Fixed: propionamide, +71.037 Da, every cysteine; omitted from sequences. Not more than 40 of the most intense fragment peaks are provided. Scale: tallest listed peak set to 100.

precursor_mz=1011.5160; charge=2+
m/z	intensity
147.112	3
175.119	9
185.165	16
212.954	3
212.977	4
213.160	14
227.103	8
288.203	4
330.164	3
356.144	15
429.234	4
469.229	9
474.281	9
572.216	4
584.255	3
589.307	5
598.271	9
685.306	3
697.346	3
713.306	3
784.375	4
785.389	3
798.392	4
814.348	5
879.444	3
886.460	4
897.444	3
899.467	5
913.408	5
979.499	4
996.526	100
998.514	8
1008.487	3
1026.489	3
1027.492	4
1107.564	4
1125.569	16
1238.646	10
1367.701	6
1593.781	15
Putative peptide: VITDPEELEPPNVDWLR
Reliability: 0.99
PTMs: none | Elemental formula: C91H140N22O30 | Explained intensity: 84% | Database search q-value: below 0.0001 | Organism: Bos taurus | Residues the ladder does not order: V1-I2, T3-D4, P5-E6, P11-V13
Fragment annotation: 175.119 y1, 288.203 y2, 474.281 y3, 589.307 y4, 899.467 y7, 996.526 y8, 1125.569 y9, 1238.646 y10, 1367.701 y11, 1593.781 y13, 213.160 b2, 429.234 b4, 784.375 b7, 897.444 b8, 1026.489 b9, 785.389 y6-NH3, 979.499 y8-NH3, 1107.564 y9-H2O, 879.444 b8-H2O, 1008.487 b9-H2O, 185.165 a2, 227.103 int(PE), 330.164 int(ITD), 356.144 int(PEE), 469.229 int(PEEL), 598.271 int(PEELE)

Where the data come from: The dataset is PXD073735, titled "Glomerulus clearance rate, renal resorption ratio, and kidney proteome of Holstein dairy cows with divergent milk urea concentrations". The sample was prepared from Bos taurus. Conditions of this sample: strain: German Holstein; material: kidney cortex and medulla; medium: total mixed ration, 15% crude protein. Proteins were digested with trypsin. The peptides were measured on Q Exactive HF.